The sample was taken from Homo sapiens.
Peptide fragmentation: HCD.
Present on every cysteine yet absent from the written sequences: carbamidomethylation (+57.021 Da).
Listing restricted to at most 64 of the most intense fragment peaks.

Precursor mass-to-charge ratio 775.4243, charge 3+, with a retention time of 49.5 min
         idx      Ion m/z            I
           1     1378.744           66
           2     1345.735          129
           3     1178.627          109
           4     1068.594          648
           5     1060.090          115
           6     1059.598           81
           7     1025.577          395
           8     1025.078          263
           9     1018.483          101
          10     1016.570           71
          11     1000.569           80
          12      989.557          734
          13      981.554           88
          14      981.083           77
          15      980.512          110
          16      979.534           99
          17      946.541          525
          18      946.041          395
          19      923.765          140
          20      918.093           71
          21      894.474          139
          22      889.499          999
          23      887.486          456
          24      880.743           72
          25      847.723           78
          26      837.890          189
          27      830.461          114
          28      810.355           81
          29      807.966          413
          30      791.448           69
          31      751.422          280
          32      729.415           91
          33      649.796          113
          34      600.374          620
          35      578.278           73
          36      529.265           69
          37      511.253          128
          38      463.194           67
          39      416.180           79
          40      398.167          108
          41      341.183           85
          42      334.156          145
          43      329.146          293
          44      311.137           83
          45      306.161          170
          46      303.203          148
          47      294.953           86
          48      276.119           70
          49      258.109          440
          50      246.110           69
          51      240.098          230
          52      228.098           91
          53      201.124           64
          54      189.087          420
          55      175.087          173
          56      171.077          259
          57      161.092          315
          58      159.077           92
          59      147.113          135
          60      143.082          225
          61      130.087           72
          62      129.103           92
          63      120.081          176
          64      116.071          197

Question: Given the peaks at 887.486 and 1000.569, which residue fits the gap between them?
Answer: The residue mass of leucine or isoleucine (L/I) is 113.084, which matches the gap of 113.083.

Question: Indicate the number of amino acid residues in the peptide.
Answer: Number of residues: 22.

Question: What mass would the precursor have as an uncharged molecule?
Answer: With 1.00728 as the proton mass, (m/z − 1.00728) × 3 = 2323.251 Da.

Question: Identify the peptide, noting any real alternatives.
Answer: STSASLYIRPTFIGTEPSLGVK, 99%

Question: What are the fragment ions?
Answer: 147.113 y1, 303.203 y3, 600.374 y6, 729.415 y7, 830.461 y8, 887.486 y9, 1000.569 y10, 1345.735 y13, 751.422 y14++, 807.966 y15++, 889.499 y16++, 946.041 y17++, 989.557 y18++, 1025.078 y19++, 1068.594 y20++, 189.087 b2, 276.119 b3, 129.103 y1-H2O, 130.087 y1-NH3, 1016.570 y19-NH3++, 171.077 b2-H2O, 258.109 b3-H2O, 329.146 b4-H2O, 416.180 b5-H2O, 529.265 b6-H2O, 161.092 a2, 159.077 int(SA), 201.124 int(SL), 228.098 int(SAS-H2O), 246.110 int(SAS), 120.081 imm. F, 946.541 y17++ isotope, 1025.577 y19++ isotope

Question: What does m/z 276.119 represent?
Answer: m/z 276.119 is b3: the first 3 residues (STS), charge 1+.

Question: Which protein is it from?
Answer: Branched-chain-amino-acid aminotransferase, cytosolic (BCAT1, P54687), residues 155 to 176.

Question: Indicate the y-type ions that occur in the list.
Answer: y1, y3, y6, y7, y8, y9, y10, y13, y14, y15, y16, y17, y18, y19 and y20.

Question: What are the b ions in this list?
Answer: b2 and b3.